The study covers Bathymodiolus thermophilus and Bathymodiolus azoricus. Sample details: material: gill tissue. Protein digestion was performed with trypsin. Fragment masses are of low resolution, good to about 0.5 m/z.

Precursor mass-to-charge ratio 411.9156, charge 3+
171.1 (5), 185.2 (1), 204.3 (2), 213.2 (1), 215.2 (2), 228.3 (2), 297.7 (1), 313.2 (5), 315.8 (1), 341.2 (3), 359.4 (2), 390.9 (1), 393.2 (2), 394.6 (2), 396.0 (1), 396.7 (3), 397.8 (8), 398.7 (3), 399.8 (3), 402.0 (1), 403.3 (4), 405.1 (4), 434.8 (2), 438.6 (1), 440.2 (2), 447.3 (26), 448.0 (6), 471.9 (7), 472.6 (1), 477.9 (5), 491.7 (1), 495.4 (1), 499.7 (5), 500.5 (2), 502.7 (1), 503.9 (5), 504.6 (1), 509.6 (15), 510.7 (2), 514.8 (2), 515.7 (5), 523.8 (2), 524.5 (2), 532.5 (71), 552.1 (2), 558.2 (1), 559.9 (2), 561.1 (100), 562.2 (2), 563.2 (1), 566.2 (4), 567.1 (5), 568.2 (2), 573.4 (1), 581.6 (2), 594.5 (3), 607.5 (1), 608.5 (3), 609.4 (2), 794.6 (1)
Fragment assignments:
y5: 594.5
y7^2 +TV: 397.8
y8^2 +V: 447.3
y9^2 +L: 503.9
y10^2 +G: 532.5
y11^2 +G: 561.1
b2 +LG: 171.1
b3 +G: 228.3
b4 +L: 341.2
b5 +V: 440.2
Sequence: LGGLVTVGSFKR, very high, 99%
Chemical formula: C56H96N16O15 | Mass error: +0.7 ppm | Matched intensity: 64% | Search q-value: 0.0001 | Observed mass: 1232.725 Da | Residues the ladder does not order: T6-V7, G8-R12